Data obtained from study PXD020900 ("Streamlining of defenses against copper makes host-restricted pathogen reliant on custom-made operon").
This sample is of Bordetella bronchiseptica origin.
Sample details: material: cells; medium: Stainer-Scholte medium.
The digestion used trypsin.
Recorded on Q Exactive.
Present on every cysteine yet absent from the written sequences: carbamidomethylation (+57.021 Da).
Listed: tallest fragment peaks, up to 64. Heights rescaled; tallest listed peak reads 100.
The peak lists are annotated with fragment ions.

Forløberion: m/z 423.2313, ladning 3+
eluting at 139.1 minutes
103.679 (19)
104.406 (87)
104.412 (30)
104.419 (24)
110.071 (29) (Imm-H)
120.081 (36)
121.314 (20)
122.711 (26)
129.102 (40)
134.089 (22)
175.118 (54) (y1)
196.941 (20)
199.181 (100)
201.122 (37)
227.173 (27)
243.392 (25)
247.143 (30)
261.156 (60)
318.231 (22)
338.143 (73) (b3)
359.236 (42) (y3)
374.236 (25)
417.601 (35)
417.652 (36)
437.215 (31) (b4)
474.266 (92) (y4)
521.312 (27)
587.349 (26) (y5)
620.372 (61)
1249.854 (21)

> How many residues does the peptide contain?
Number of residues: 11.

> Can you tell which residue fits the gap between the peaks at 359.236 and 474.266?
Gap of 115.030 observed, consistent with residue mass 115.027 for aspartate (D).

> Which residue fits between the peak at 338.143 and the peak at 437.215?
The distance between the peaks is 99.072, which fits the residue mass of valine (V), 99.068.

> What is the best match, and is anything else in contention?
* AEHVMLIDLAR (prob. 99%)

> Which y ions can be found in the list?
y1, y3, y4 and y5.

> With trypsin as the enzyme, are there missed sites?
It has none.

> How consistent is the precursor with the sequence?
The error is -2.7 ppm, given a calculated m/z of 423.2324.

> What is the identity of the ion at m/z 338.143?
Peak m/z 338.143 -> b3: the first 3 residues (AEH), charge 1+.